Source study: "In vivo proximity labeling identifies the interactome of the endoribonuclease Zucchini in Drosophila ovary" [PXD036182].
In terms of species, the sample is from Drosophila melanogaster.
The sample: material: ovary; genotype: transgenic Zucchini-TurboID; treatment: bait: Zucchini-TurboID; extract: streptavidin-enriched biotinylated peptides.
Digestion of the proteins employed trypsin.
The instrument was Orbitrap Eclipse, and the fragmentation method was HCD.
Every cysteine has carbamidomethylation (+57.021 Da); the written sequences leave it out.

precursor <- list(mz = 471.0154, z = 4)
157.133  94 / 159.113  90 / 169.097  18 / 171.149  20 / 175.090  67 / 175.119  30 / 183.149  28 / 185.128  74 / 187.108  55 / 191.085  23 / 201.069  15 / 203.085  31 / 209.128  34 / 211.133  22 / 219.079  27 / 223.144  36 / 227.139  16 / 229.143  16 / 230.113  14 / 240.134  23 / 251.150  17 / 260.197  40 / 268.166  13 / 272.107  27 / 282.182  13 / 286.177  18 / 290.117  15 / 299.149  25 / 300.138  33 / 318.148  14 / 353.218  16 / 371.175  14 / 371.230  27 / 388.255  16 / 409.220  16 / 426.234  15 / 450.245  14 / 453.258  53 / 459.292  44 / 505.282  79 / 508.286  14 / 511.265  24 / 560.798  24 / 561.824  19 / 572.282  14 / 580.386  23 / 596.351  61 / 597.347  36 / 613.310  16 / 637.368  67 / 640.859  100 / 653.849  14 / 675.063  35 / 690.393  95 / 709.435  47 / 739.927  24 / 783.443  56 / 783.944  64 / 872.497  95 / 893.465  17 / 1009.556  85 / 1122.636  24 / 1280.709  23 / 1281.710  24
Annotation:
a2 157.13
int SV-CO 159.11
int SV-H2O 169.10
int AM-CO 175.09
b2 185.13
int SV 187.11
int MS-CO 191.09
int MS-H2O 201.07
int AM 203.09
int MS 219.08
int LH 251.15
y2 260.20
int SVV-H2O 268.17
int AMS-H2O 272.11
int SVV 286.18
int AMS 290.12
int MSV-H2O 300.14
int MSV 318.15
y3-NH3 371.23
y3 388.26
int SALH 409.22
int LHAQ 450.25
y4 459.29
b10²⁺ 505.28
y9²⁺ 561.82
y5 596.35
y10²⁺ 597.35
y11²⁺ 640.86
y12²⁺ 690.39
y6 709.44
y13²⁺ 739.93
y14²⁺ 783.44
y14²⁺ M+1 783.94
b9 872.50
b10 1009.56
y9 1122.64
y11 1280.71
y11 M+1 1281.71
Possible peptides:
- IAMSVVSALHYLHAQLK [confident]
Modified residues: none
Theoretical neutral mass: 1880.0342 Da
Precursor mass error: -0.9 ppm
Taxon: Drosophila melanogaster
Order taken from the database: I1-A2, L16-K17